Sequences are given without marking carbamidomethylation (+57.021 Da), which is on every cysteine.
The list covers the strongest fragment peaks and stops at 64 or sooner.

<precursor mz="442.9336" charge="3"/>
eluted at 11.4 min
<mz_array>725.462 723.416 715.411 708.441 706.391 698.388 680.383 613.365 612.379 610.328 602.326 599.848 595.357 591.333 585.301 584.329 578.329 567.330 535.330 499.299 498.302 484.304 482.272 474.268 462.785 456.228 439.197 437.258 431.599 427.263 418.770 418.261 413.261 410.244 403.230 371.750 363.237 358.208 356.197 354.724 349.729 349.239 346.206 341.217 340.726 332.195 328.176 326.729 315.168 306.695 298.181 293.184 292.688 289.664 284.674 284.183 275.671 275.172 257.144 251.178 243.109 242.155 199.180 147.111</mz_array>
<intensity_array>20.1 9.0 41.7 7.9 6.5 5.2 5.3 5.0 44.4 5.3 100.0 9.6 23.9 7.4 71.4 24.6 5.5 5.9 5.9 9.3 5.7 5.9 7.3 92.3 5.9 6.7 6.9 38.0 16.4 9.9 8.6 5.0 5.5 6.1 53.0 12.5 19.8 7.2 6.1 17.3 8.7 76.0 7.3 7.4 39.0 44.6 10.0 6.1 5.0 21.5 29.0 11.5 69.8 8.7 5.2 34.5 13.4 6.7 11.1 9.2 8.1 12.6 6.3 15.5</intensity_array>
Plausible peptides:
* KKNQLLQAAGQK [99%]
Mods: none; Molecular formula: C57H103N19O17; Calculated monoisotopic mass: 1325.7779 Da; Error: +0.8 ppm; Explained intensity: 60%; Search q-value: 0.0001
Fragment ions: y1 = 147.111, NQ internal = 243.109, y2 = 275.172, b5-NH3²⁺ = 298.181, b5²⁺ = 306.695, y3-NH3 = 315.168, y3 = 332.195, b6-NH3²⁺ = 354.724, y7²⁺ = 358.208, b6²⁺ = 363.237, y4 = 403.230, b7-H2O²⁺ = 418.261, b7²⁺ = 427.263, precursor-NH3³⁺ = 437.258, b8²⁺ = 462.785, y5 = 474.268, b4-NH3 = 482.272, b9²⁺ = 498.302, b4 = 499.299, y6-NH3 = 585.301, y11-NH3²⁺ = 591.333, b5-NH3 = 595.357, y11²⁺ = 599.848, y6 = 602.326, b5 = 612.379, y7-NH3 = 698.388, b6-NH3 = 708.441, y7 = 715.411, b6 = 725.462

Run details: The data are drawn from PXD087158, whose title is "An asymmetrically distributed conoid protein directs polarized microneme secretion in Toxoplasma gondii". Source species: Toxoplasma gondii ME49. Recorded for this sample: extract: streptavidin enrichment of biotinylated proteins, in-gel tryptic digest. Enzyme: trypsin.